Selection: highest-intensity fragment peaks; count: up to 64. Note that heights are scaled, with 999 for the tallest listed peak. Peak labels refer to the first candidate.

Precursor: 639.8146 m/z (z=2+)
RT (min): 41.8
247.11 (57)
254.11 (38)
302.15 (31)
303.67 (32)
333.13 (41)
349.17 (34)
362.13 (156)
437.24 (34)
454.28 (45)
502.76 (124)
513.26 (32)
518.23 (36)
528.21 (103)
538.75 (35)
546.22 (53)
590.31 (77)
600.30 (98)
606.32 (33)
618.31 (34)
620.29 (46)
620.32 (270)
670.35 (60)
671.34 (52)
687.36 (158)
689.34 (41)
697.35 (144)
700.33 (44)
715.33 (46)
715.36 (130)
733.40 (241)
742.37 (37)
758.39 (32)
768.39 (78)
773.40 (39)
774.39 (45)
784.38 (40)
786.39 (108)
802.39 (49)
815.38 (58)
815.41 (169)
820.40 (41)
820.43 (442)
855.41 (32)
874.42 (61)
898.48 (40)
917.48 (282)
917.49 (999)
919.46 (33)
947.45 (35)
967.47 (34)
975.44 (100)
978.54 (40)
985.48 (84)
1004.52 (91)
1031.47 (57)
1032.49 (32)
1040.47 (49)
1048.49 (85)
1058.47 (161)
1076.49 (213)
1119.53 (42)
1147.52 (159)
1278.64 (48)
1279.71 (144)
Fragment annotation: 620.32 -> y5 | 733.40 -> y6 +L | 820.43 -> y7 +S | 917.49 -> y8 +P | 1004.52 -> y9 +S | 502.76 -> y9++ | 362.13 -> b3 +[Gln->pyro-Glu]-QYS | 546.22 -> b5 +PS | 815.41 -> b7 +LR | 975.44 -> b8 +C[Carbamidomethyl] | 1076.49 -> b9 +T | 538.75 -> b9++ | 1147.52 -> b10 +A | 302.15 -> y5-NH3++ | 528.21 -> b5-H2O | 1058.47 -> b9-H2O | 247.11 -> a2 | 518.23 -> a5 | 1048.49 -> a9 | 1119.53 -> a10 | 454.28 -> internal PSLR | 715.36 -> internal PSLRC[Carbamidomethyl]T
Plausible peptides:
1. [Gln->pyro-Glu]-QYSPSLRC[Carbamidomethyl]TAL: 99%
Theoretical neutral mass: 1277.6074 Da
Matched intensity: 59%
Backbone bonds with an ion: 9 of 10
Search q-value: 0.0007
Observed mass: 1277.615 Da

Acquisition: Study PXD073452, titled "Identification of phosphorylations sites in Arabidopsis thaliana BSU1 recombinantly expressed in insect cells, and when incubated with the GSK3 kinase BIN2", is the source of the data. The sample was taken from Arabidopsis thaliana. Peptides were produced with chymotrypsin as the protease.